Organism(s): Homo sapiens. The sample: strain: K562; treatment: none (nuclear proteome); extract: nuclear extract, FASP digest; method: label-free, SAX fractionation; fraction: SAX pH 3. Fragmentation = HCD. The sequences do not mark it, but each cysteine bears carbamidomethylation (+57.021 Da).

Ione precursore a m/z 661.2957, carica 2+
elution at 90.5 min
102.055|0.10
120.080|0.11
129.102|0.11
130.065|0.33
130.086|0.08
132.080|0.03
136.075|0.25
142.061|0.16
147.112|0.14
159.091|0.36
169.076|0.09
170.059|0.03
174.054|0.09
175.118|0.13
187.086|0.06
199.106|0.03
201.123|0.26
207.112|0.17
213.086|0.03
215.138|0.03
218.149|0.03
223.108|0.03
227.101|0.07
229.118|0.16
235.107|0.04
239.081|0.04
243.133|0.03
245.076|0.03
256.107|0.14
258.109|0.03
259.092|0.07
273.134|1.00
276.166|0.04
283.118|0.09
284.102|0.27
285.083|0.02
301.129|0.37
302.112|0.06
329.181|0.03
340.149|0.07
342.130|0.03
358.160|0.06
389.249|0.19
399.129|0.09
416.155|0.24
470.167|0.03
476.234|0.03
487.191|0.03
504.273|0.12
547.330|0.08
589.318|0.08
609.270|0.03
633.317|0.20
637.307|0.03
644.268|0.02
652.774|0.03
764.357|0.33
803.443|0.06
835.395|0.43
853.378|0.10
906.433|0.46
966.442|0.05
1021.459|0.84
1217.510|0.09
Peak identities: y1 +R 175.118, y2 +T 276.166, y3 +L 389.249, y4 +D 504.273, y5 +E 633.317, y6 +M 764.357, y7 +A 835.395, y8 +A 906.433, y9 +D 1021.459, b2 +NW 301.129, b3 +D 416.155, b4 +A 487.191, b2-H2O 283.118, b2-NH3 284.102, b3-NH3 399.129, b4-NH3 470.167, a2 273.134, parent-NH3 2+ 652.774, internal DL-CO 201.123, internal LT 215.138, internal DL 229.118, internal ED 245.076, internal DAA 258.109, internal WD 302.112, internal EDL-H2O 340.149, internal EDL 358.160, imm E 102.055, imm W 159.091
Suggested sequence: NWDAAMEDLTR, probability 0.99
Residues whose order the peaks leave open: N1-W2